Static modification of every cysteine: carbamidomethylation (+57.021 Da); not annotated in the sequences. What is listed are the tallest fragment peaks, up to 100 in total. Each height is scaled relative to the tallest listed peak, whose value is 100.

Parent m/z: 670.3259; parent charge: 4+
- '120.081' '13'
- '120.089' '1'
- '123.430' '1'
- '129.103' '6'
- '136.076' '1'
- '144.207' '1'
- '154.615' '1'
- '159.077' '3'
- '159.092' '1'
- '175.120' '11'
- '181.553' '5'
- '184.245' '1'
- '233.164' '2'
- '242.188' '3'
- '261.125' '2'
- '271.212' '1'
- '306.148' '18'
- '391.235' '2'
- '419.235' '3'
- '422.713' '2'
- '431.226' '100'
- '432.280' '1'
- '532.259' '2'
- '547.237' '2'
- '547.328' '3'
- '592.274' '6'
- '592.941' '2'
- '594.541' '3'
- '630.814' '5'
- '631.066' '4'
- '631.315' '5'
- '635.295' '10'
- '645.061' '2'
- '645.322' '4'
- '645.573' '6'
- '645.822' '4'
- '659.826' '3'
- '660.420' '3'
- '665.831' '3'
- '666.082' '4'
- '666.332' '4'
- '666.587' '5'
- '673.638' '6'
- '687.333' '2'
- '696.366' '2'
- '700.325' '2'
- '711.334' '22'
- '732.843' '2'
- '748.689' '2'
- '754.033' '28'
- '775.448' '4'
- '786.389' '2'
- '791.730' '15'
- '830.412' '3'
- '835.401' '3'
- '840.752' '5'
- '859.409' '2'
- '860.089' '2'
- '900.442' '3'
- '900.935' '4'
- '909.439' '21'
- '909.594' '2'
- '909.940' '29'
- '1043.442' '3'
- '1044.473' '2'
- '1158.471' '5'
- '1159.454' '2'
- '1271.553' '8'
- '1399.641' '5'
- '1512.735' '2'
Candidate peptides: {"TGFLKIDEYMRNFSDLRNGMDR": 0.90}
Formula: C115H180N34O36S2
Bonds covered: 11 of 21
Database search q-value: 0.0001
From protein: Protein phosphatase 1B (PPM1B, O75688)
Species: Homo sapiens
Observed mass: 2677.274 Da
What each peak is: 120.081 = imm(F), 136.076 = imm(Y), 159.077 = b2, 175.120 = y1, 242.188 = internal-LK, 306.148 = b3, 391.235 = a4, 419.235 = b4, 422.713 = y7-NH3++, 431.226 = y7++, 532.259 = y9++, 547.328 = b5, 592.274 = y14+++, 630.814 = y20++++, 631.066 = y20++++ isotope, 631.315 = y20++++ 2nd isotope, 635.295 = y15+++, 660.420 = b6, 665.831 = precursor-H2O++++, 666.082 = precursor-NH3++++, 666.332 = precursor-NH3++++ isotope, 666.587 = precursor-NH3++++ 2nd isotope, 673.638 = y16+++, 696.366 = b17+++, 711.334 = y17+++, 754.033 = y18+++, 775.448 = b7, 791.730 = y19+++, 835.401 = b21+++, 840.752 = y20+++, 900.442 = b15-H2O++, 900.935 = b15-NH3++, 909.439 = b15++, 909.940 = b15++ isotope

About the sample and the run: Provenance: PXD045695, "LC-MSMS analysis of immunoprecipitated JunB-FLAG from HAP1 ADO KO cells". Sample source (organism): Homo sapiens. For digestion, trypsin was used. Spectra from Orbitrap Eclipse, fragmentation method HCD.